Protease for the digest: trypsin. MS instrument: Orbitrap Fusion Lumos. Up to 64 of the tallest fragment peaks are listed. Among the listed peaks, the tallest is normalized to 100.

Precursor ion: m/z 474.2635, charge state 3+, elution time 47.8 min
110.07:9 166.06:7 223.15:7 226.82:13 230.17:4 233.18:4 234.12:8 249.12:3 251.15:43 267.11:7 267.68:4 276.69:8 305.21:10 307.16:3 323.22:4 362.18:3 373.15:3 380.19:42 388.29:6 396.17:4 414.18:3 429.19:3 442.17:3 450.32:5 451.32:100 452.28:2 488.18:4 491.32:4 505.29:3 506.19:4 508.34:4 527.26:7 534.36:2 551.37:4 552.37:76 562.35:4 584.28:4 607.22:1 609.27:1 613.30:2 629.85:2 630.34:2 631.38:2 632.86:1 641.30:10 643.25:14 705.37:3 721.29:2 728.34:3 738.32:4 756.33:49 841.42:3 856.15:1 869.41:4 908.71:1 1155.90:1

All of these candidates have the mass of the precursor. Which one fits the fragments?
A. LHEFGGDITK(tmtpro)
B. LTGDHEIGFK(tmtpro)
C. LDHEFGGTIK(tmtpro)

Answer A: LHEFGGDITK(tmtpro). b and y ions with a match: 10 for A, 1 for B and 3 for C.

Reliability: confident, 99%
What each peak is:
- 110.07: Imm-H
- 223.15: a2+
- 251.15: b2+
- 267.11: internal HE
- 267.68: y2-H2O++
- 276.69: y2++
- 305.21: intact tag
- 362.18: b3-H2O+
- 380.19: b3+
- 396.17: internal HEF-H2O
- 414.18: internal HEF
- 451.32: y1+
- 527.26: b4+
- 534.36: y2-H2O+
- 552.37: y2+
- 584.28: b5+
- 613.30: a6+
- 641.30: b6+
- 728.34: a7+
- 738.32: b7-H2O+
- 756.33: b7+
- 841.42: a8+
- 869.41: b8+